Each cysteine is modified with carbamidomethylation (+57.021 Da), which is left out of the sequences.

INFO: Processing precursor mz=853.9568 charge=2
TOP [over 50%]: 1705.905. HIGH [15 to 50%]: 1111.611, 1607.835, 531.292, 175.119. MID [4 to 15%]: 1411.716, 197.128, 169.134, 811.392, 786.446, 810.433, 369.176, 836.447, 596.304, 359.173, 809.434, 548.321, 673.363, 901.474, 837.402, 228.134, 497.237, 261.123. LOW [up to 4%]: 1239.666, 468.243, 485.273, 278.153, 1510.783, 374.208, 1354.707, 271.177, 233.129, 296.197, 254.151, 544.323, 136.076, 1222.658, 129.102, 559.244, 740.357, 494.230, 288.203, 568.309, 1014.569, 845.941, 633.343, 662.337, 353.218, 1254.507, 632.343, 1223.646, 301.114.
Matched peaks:
y1 175.119
y2 288.203
y4 544.323
y5 673.363
y6 786.446
y7 901.474
y9 1111.611
y10 1239.666
y11 1354.707
y12 1411.716
y13 1510.783
y14 1607.835
b2 197.128
b3 296.197
b4 353.218
b5 468.243
b6 596.304
y2-NH3 271.177
a2 169.134
a6 568.309
int PVG 254.151
int GDQ 301.114
int PVGD 369.176
int PVGDQ 497.237
Putative peptide: VPVGDQPLDIEQQIR [0.99]
Elemental formula: C74H123N21O25
Precursor error: -0.5 ppm
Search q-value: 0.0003
Protein match: dynamin GTPase (NEMVEDRAFT_v1g191557, A7SN34)
Organism: Nematostella vectensis
Observed mass: 1705.899 Da
Order taken from the database: P7-L8

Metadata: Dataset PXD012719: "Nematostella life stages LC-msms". The biological material was derived from Nematostella vectensis. enzyme=trypsin. Mass spectrometer used: Q Exactive. Processing: isotope clusters collapsed and converted to charge 1; other peaks left as measured.